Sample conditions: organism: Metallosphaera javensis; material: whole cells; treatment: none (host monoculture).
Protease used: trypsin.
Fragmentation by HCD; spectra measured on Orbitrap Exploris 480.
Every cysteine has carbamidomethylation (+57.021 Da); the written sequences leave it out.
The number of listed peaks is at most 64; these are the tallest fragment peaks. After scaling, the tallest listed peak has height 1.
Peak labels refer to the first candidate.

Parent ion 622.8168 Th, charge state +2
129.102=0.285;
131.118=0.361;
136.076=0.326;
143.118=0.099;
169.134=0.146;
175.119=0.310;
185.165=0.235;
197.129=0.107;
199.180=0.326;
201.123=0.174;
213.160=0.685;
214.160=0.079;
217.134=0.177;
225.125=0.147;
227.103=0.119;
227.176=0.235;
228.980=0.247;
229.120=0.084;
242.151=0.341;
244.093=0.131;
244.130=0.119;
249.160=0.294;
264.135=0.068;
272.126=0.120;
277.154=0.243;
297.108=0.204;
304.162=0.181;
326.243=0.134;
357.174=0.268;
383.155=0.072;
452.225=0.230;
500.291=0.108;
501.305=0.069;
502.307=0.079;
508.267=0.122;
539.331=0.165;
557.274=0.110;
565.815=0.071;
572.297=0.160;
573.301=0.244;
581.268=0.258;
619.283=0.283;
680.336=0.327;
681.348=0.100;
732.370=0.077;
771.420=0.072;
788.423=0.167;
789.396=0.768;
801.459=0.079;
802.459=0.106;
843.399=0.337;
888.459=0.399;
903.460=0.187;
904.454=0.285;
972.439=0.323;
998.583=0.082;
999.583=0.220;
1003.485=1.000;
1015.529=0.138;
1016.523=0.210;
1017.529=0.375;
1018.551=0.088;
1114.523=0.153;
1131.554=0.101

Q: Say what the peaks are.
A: {"175.119": "y1", "225.125": "b2-NH3", "242.151": "b2", "272.126": "int. DVG", "304.162": "y2", "357.174": "b3", "557.274": "y9-H2O^2", "619.283": "y4", "732.370": "y5", "789.396": "y6", "888.459": "y7", "1003.485": "y8", "1114.523": "y9-NH3", "1131.554": "y9"}

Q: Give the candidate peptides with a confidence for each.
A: LQDVGIWEER
Assignment confidence: firm
Not ruled out: none

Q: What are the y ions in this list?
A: y1, y2, y4, y5, y6, y7, y8 and y9.

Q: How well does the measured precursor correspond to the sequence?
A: The theoretical m/z is 622.8171, which gives an error of -0.5 ppm.